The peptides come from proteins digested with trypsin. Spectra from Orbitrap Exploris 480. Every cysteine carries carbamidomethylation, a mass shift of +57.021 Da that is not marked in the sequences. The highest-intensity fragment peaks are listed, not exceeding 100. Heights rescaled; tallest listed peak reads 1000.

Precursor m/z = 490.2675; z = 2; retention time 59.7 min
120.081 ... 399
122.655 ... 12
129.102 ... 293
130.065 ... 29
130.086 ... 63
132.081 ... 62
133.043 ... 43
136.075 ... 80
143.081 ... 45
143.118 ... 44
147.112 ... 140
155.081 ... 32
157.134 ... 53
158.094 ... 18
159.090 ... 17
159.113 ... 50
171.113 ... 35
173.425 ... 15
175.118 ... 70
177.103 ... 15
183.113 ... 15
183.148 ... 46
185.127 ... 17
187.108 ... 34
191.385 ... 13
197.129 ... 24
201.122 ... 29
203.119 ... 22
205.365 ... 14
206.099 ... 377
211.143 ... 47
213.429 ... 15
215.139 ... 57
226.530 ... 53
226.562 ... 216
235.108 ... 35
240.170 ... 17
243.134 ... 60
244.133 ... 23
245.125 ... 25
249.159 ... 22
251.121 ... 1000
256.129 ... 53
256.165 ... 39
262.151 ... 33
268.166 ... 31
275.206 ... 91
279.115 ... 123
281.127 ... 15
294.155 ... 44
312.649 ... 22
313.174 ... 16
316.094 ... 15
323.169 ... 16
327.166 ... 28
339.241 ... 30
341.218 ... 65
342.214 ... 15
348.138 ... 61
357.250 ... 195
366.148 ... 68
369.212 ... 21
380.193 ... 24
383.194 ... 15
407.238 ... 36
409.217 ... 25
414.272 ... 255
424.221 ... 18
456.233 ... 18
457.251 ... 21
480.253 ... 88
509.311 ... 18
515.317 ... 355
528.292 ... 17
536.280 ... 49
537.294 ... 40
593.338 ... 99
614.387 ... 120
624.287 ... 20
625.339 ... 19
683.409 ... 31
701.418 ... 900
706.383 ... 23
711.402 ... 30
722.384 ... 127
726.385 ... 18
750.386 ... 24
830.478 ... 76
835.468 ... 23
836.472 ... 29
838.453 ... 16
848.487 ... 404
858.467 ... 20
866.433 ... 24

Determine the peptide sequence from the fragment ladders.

The neutral mass calculated from the precursor m/z 490.2675 and charge 2+ is 978.520 Da.

y-ion ladder, read starting at the C-terminus, from H2O plus a proton (19.018):
y1 147.112: +128.094 = K
y3 357.250: +210.138 = a gap (could be L/I + P, in either order)
y4 414.272: +57.022 = G
y5 515.317: +101.045 = T
y6 614.387: +99.070 = V
y7 701.418: +87.031 = S
y8 848.487: +147.069 = F
MH+ exceeds the last y ion by 131.04, corresponding to M

b ladder, starting at 1.007 for a proton, read from the N-terminus:
b2 279.115: +278.108 = a gap (could be D + Y, or F + M, in either order)
b3 366.148: +87.033 = S

Together the steps give MFSVTG{210.138}K, with each open stretch written as its mass.

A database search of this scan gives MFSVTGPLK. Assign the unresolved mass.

210.138: PL, 210.137 by calculation
Calculated mass 978.521 Da; observed 978.520 Da.

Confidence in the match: 0.99
Fragment ions:
147.112: y1
357.250: y3
414.272: y4
515.317: y5
614.387: y6
701.418: y7
848.487: y8
279.115: b2
366.148: b3
129.102: y1-18
130.086: y1-17
339.241: y3-18
249.159: y5-18^2
683.409: y7-18
830.478: y8-18
348.138: b3-18
251.121: a2
155.081: internal GP
159.113: internal SV-28
183.113: internal VT-18
183.148: internal PL-28
187.108: internal SV
201.122: internal VT
211.143: internal PL
235.108: internal FS
256.129: internal TGP
268.166: internal GPL
369.212: internal TGPL
120.081: imm(F)
Likely also present: AAIEIAFSR (2+), giving b2 143.081, y1 175.118, b3 256.165, y2 262.151, y3 409.217, y4 480.253, y5 593.338, y6 722.384, y7 835.468